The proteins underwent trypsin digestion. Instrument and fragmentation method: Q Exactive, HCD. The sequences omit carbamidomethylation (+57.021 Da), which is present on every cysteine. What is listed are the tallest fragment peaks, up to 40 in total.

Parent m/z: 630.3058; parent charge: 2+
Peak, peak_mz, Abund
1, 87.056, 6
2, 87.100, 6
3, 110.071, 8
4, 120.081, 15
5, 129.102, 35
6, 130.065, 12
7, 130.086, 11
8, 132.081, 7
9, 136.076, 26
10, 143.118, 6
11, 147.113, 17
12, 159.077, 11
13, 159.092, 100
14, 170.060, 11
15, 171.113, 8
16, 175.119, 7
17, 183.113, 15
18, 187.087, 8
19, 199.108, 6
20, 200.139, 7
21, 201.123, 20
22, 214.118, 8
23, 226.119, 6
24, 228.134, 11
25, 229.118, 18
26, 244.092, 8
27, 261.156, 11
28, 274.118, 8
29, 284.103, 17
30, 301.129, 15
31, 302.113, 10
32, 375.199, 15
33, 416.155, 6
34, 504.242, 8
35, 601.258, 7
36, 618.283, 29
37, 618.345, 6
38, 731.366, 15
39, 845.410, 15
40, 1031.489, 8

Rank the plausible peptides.
IDWNINENNK
Match probability: 0.99

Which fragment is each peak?
87.056: imm(N), 129.102: y1-H2O, 130.086: y1-NH3, 147.113: y1, 159.092: imm(W), 200.139: int NI-CO, 201.123: a2, 228.134: int NI, 229.118: b2, 244.092: int NE, 261.156: y2, 274.118: int DW-CO, 301.129: y5-NH3++, 302.113: int DW, 375.199: y3, 416.155: int DWN, 504.242: y4, 601.258: y5-NH3, 618.283: y5, 731.366: y6, 845.410: y7, 1031.489: y8

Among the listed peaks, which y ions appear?
y1, y2, y3, y4, y5, y6, y7 and y8.

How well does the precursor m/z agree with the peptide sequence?
m/z (calc) = 630.3044; error = +2.2 ppm.

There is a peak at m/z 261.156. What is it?
m/z 261.156 is identified as y2, representing the last 2 residues (NK), charge 1+.